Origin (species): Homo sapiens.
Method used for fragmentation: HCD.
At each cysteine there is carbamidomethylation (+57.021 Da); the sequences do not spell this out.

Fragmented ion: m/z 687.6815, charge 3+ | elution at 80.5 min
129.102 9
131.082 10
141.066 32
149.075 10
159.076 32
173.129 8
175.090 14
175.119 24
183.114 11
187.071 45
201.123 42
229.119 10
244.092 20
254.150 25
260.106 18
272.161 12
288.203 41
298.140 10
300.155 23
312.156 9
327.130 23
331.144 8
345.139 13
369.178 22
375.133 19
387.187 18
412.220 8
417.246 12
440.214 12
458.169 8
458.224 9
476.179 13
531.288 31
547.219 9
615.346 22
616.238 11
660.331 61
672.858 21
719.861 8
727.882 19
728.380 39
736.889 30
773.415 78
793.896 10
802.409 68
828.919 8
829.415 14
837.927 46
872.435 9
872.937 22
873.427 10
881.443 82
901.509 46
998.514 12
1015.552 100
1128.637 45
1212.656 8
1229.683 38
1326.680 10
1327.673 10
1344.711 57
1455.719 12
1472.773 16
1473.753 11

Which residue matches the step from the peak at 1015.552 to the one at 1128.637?
The residue matching the gap of 113.085 is leucine or isoleucine (L/I), residue mass 113.084.

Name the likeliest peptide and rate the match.
ADISAMQDTINKLENELR [0.99]

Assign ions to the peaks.
175.119 -> y1, 288.203 -> y2, 417.246 -> y3, 531.288 -> y4, 660.331 -> y5, 773.415 -> y6, 901.509 -> y7, 1015.552 -> y8, 1128.637 -> y9, 1229.683 -> y10, 615.346 -> y10^2, 1344.711 -> y11, 672.858 -> y11^2, 1472.773 -> y12, 736.889 -> y12^2, 802.409 -> y13^2, 837.927 -> y14^2, 881.443 -> y15^2, 187.071 -> b2, 300.155 -> b3, 387.187 -> b4, 458.224 -> b5, 1212.656 -> y10-NH3, 1327.673 -> y11-NH3, 727.882 -> y12-H2O^2, 728.380 -> y12-NH3^2, 793.896 -> y13-NH3^2, 828.919 -> y14-H2O^2, 829.415 -> y14-NH3^2, 872.435 -> y15-H2O^2, 872.937 -> y15-NH3^2, 369.178 -> b4-H2O, 440.214 -> b5-H2O, 159.076 -> a2, 272.161 -> a3, 173.129 -> internal IS-CO, 183.114 -> internal IS-H2O, 201.123 -> internal IS, 229.119 -> internal DI, 244.092 -> internal QD, 260.106 -> internal MQ, 327.130 -> internal QDT-H2O, 331.144 -> internal AMQ, 345.139 -> internal QDT, 375.133 -> internal MQD, 476.179 -> internal MQDT

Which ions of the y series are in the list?
y1, y2, y3, y4, y5, y6, y7, y8, y9, y10, y11, y12, y13, y14 and y15.

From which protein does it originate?
Neurofilament light polypeptide (NEFL, P07196), residues 342 to 359.

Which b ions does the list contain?
b2, b3, b4 and b5.